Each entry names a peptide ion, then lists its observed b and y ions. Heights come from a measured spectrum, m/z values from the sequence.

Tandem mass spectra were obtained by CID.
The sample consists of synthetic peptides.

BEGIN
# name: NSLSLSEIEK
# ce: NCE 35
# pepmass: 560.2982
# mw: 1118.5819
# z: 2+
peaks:
202.082   10 "b2", 276.155   4 "y2", 315.166   28 "b3", 389.239   31 "y3",
402.198   11 "b4", 403.219   2 "y7(2+)", 459.761   5 "y8(2+)", 503.277   8 "y9(2+)",
515.282   11 "b5", 518.282   28 "y4", 602.314   11 "b6", 605.314   50 "y5",
718.398   28 "y6", 731.357   25 "b7", 805.430   100 "y7", 844.441   7 "b8",
918.514   43 "y8", 973.484   10 "b9", 1005.546   1 "y9"
END

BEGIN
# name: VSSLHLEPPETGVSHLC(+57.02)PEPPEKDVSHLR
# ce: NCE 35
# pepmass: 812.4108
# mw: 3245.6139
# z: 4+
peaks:
288.203   2 "y2", 383.708   2 "b7(2+)", 387.224   2 "b4", 393.216   1 "y10(3+)",
425.262   4 "y3", 427.746   3 "y7(2+)", 432.235   2 "b8(2+)", 436.230   2 "y11(3+)",
480.761   5 "b9(2+)", 492.267   2 "y8(2+)", 512.294   4 "y4", 521.924   1 "y13(3+)",
524.283   9 "b5", 540.793   6 "y9(2+)", 545.282   2 "b10(2+)", 559.619   5 "y14(3+)",
561.962   3 "b16(3+)", 589.320   100 "y10(2+)", 595.806   3 "b11(2+)", 605.305   9 "y15(3+)",
611.362   11 "y5", 615.305   6 "b17(3+)", 624.317   2 "b12(2+)", 634.316   8 "y16(3+)",
637.367   11 "b6", 647.656   4 "b18(3+)", 653.841   2 "y11(2+)", 667.339   8 "y17(3+)",
673.851   1 "b13(2+)", 686.346   5 "y18(3+)", 690.670   5 "b19(3+)", 702.367   12 "y12(2+)",
717.367   5 "b14(2+)", 720.029   16 "y19(3+)", 723.021   4 "b20(3+)", 726.389   13 "y6",
755.372   11 "b21(3+)", 763.043   7 "y20(3+)", 766.409   33 "b7", 782.383   23 "y13(2+)",
785.897   12 "b15(2+)", 795.394   15 "y21(3+)", 798.386   12 "b22(3+)", 827.745   67 "y22(3+)",
838.925   8 "y14(2+)", 842.439   9 "b16(2+)", 854.484   5 "y7", 863.462   3 "b8",
870.759   6 "y23(3+)", 879.427   7 "b24(3+)", 907.454   9 "y15(2+)", 908.453   11 "y24(3+)",
912.450   3 "b25(3+)", 922.454   11 "b17(2+)", 941.460   3 "b26(3+)", 950.970   19 "y16(2+)",
954.140   25 "y25(3+)", 960.515   4 "b9", 970.980   4 "b18(2+)", 983.527   4 "y8",
987.147   6 "b27(3+)", 991.834   8 "y26(3+)", 1000.505   5 "y17(2+)", 1020.845   5 "y27(3+)",
1024.841   7 "b28(3+)", 1029.015   5 "y18(2+)", 1035.502   50 "b19(2+)", 1049.856   5 "y28(3+)",
1079.539   10 "y19(2+)", 1080.580   11 "y9", 1084.028   3 "b20(2+)", 1089.557   6 "b10",
1132.554   1 "b21(2+)", 1144.060   4 "y20(2+)", 1177.632   9 "y10", 1190.605   2 "b11",
1192.587   6 "y21(2+)", 1197.076   2 "b22(2+)", 1241.113   3 "y22(2+)", 1247.627   2 "b12",
1261.123   1 "b23(2+)", 1305.635   7 "y23(2+)", 1306.675   4 "y11", 1346.695   2 "b13",
1403.728   2 "y12", 1433.727   3 "b14"
END

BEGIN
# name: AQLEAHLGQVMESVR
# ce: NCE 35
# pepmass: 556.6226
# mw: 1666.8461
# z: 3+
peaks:
200.103   7 "b2", 274.187   1 "y2", 311.155   1 "y5(2+)", 313.187   2 "b3",
360.689   2 "y6(2+)", 361.219   4 "y3", 410.719   1 "b8(2+)", 424.718   2 "y7(2+)",
442.230   3 "b4", 474.749   7 "b9(2+)", 490.262   16 "y4", 509.771   2 "y9(2+)",
524.283   14 "b10(2+)", 578.301   1 "y10(2+)", 589.803   7 "b11(2+)", 613.819   5 "y11(2+)",
621.302   15 "y5", 650.326   1 "b6", 654.324   4 "b12(2+)", 678.340   30 "y12(2+)",
697.840   2 "b13(2+)", 720.371   6 "y6", 734.882   100 "y13(2+)", 747.375   1 "b14(2+)",
820.431   1 "b8", 948.490   2 "b9", 1047.558   1 "b10"
END

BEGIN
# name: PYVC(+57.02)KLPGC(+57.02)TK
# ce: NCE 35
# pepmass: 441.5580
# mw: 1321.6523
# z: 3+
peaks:
233.110   14 "y4(2+)", 261.123   9 "b2", 281.636   33 "y5(2+)", 324.662   3 "b5(2+)",
338.178   13 "y6(2+)", 360.192   2 "b3", 381.204   51 "b6(2+)", 402.226   2 "y7(2+)",
408.191   1 "y3", 429.731   3 "b7(2+)", 465.213   6 "y4", 482.241   5 "y8(2+)",
520.222   6 "b4", 531.775   33 "y9(2+)", 562.265   100 "y5", 613.307   22 "y10(2+)",
648.317   17 "b5", 675.349   5 "y6", 761.401   9 "b6", 803.444   1 "y7"
END

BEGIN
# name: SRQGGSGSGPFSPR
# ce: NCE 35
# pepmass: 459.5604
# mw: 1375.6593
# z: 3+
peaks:
215.114   4 "b4(2+)", 243.625   5 "b5(2+)", 244.140   2 "b2", 272.172   9 "y2",
302.166   100 "y5(2+)", 315.651   3 "b7(2+)", 330.677   46 "y6(2+)", 359.204   32 "y3",
372.199   2 "b3", 374.193   12 "y7(2+)", 387.678   42 "b9(2+)", 402.704   13 "y8(2+)",
429.220   4 "b4", 436.204   6 "b10(2+)", 446.220   2 "y9(2+)", 486.242   3 "b5",
503.241   3 "y11(2+)", 506.272   15 "y4", 509.739   9 "b11(2+)", 553.255   8 "b12(2+)",
567.270   16 "y12(2+)", 573.274   7 "b6", 601.781   1 "b13(2+)", 603.325   61 "y5",
630.295   7 "b7", 660.346   13 "y6", 717.327   17 "b8", 747.378   8 "y7",
774.349   27 "b9", 804.400   2 "y8"
END